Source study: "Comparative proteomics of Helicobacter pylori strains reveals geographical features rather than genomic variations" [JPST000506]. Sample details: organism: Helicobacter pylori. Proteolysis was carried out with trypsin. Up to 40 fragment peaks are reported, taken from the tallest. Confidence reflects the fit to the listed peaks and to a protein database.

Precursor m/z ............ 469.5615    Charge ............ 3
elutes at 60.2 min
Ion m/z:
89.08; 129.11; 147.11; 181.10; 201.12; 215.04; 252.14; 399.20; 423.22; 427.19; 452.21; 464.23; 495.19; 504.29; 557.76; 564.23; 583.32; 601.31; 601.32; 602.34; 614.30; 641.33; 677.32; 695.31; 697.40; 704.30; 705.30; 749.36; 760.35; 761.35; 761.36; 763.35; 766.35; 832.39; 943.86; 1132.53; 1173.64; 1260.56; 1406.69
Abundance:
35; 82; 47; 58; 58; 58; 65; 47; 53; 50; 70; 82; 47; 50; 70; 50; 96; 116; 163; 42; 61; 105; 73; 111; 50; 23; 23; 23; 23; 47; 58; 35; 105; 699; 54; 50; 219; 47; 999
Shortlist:
  (cam)-NHADSLAHQTQK | 65%
Marked peaks: 147.11 [y1], 504.29 [y4], 641.33 [y5], 495.19 [b4], 695.31 [b6], 766.35 [b7], 452.21 [b8++], 1132.53 [b10], 1260.56 [b11], 564.23 [b5-H2O], 557.76 [b10-H2O++]